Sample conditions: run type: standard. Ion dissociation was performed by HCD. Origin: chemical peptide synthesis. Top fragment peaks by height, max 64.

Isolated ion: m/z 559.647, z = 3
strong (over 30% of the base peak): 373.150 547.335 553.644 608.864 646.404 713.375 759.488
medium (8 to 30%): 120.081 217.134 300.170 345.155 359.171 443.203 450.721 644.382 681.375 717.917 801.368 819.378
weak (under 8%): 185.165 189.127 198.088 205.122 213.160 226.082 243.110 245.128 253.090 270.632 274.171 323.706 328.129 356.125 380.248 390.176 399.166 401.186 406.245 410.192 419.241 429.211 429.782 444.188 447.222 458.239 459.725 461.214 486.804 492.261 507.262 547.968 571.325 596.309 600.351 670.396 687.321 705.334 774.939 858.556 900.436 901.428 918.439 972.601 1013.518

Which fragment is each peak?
{"547.335": "y4", "274.171": "y4^2", "646.404": "y5", "323.706": "y5^2", "759.488": "y6", "380.248": "y6^2", "858.556": "y7", "429.782": "y7^2", "972.601": "y8", "486.804": "y8^2", "608.864": "y10^2", "644.382": "y11^2", "717.917": "y12^2", "774.939": "y13^2", "243.110": "b2", "390.176": "b3", "461.214": "b4", "705.334": "b6", "819.378": "b7", "918.439": "b8", "217.134": "y3-NH3^2", "600.351": "y10-NH3^2", "226.082": "b2-NH3", "373.150": "b3-NH3", "443.203": "b4-H2O", "444.188": "b4-NH3", "687.321": "b6-H2O", "801.368": "b7-H2O", "900.436": "b8-H2O", "901.428": "b8-NH3", "1013.518": "b9-H2O", "553.644": "precursor-H2O^3", "185.165": "VL-CO internal", "213.160": "VL internal", "245.128": "PF internal", "359.171": "PFN internal", "458.239": "PFNV internal", "571.325": "PFNVL internal", "670.396": "PFNVLV internal", "120.081": "immonium F"}

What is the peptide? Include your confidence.
QNFAPFNVLVPRFK
Reliability: 99%